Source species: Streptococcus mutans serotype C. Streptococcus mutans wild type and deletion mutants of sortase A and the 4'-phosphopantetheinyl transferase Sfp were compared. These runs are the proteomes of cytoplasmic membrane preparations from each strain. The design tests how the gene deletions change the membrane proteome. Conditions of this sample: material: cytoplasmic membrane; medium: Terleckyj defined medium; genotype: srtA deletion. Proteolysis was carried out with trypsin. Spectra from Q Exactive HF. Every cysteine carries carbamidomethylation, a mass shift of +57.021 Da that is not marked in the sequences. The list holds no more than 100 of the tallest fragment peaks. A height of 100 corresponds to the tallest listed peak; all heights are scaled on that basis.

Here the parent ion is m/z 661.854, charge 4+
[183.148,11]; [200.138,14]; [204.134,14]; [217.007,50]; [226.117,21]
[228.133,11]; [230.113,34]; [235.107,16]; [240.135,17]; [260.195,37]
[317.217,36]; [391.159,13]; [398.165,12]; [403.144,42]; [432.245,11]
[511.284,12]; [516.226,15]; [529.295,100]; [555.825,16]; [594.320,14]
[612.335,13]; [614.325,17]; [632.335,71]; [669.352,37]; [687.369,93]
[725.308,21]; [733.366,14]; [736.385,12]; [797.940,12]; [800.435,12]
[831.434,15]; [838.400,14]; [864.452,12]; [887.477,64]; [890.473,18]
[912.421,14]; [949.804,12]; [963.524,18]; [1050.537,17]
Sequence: FDQKLPQGDKPLQVYSLGTPN[+0.9840]GLK (90%)
Calculated mass: 2643.3908 Da
Matched intensity: 61%
Bond coverage: 9 of 23
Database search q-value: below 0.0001
Protein match: Uncharacterized GST-like protein SMU_1296 (SMU_1296, Q8DTN7)
Position in protein: 32-55
Precursor neutral mass: 2643.387 Da
Annotation:
200.14,int(QV-28)
226.12,int(PQ)
228.13,int(QV)
235.11,a2
260.20,y2
317.22,y3
391.16,b3
398.17,int(PQGD)
432.25,y4
529.30,y5
612.34,y6-18
614.33,b5-18
632.34,b5
669.35,y7-18
687.37,y7
797.94,b14(2+)
887.48,y9
1050.54,y10